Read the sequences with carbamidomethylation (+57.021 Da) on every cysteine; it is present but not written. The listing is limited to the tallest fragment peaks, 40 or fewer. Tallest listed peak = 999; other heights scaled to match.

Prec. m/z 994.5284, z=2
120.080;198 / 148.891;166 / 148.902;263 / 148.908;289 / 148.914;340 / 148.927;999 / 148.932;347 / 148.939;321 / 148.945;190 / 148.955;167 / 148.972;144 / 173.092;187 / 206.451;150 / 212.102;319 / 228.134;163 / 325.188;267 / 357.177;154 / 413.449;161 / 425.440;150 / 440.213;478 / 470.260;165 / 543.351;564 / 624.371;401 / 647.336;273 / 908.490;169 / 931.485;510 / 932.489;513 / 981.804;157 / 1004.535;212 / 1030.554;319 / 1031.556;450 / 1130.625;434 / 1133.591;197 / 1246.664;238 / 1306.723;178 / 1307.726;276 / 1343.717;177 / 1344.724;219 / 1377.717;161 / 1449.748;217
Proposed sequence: AEGVEVPFKVGTM[Oxidation]IEIPR
Match confidence: toss-up, 60%
Also possible: TAFPNLDVVVGNIATGEAAK as its M+1 isotope, long shot, 20%; another sequence or form, long shot, 20%
Another sequence also explains some of the peaks.
Matched peaks (first sequence):
932.489 y8+
1031.556 y9+
1307.726 y11+ isotope
120.080 imm F
173.092 a2+
1306.723 y11+
357.177 b4+
Probable second peptide in the scan: SSGFYAMLEFNAEPSVIK, 2+, precursor 995.48. Ions: y5+ 543.351, y9+ 1004.535, y10+ 1133.591, y11+ 1246.664, y12+ 1377.717

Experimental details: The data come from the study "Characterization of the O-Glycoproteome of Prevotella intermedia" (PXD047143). Sample: Prevotella intermedia ATCC 25611 = DSM 20706. Cells lysed and fractionated; SDS-PAGE into 12 gel segments, in-gel trypsin digestion; Dionex UHPLC with Orbitrap Fusion Lumos, FAIMS, HCD/CID/ETD/EThcD. enzyme=trypsin. Instrument | Orbitrap Fusion Lumos.